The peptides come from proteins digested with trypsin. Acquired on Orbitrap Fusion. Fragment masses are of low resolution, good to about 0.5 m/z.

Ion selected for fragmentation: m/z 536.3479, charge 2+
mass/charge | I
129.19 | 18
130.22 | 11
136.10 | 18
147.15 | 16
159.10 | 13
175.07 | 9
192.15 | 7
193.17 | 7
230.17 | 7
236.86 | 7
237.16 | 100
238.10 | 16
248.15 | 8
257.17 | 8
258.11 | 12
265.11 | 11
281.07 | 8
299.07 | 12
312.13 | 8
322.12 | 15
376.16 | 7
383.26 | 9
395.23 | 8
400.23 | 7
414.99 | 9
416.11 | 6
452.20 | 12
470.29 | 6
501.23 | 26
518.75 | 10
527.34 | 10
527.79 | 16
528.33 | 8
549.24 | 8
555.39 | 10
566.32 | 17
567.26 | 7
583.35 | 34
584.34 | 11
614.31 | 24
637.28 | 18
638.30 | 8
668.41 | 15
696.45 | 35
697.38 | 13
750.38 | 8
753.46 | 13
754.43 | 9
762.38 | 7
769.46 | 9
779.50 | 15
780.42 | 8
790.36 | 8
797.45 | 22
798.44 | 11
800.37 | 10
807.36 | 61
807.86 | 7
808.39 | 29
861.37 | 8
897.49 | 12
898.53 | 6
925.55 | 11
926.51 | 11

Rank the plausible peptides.
RIISILTQK
Confidence: 99%
Close rivals: none in contention

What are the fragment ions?
m/z 147.15: y1
m/z 376.16: y3
m/z 383.26: b3
m/z 470.29: b4
m/z 583.35: b5
m/z 696.45: b6
m/z 797.45: b7
m/z 925.55: b8
m/z 257.17: y2-18
m/z 258.11: y2-17
m/z 452.20: b4-18
m/z 566.32: b5-17
m/z 779.50: b7-18
m/z 129.19: a1 or y1-18
m/z 897.49: y8-18 or a8
m/z 527.34: precursor-18^2
m/z 567.26: b5-17 isotope
m/z 584.34: b5 isotope
m/z 697.38: b6 isotope
m/z 798.44: b7 isotope

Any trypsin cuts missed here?
1, on the C-terminal side of R1.

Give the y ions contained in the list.
y1 and y3.

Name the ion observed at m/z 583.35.
That's b5 at m/z 583.35, in other words the first 5 residues (RIISI), charge 1+.

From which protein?
NmrA-like (Tery_3563, Q10YM7), residues 14 to 22.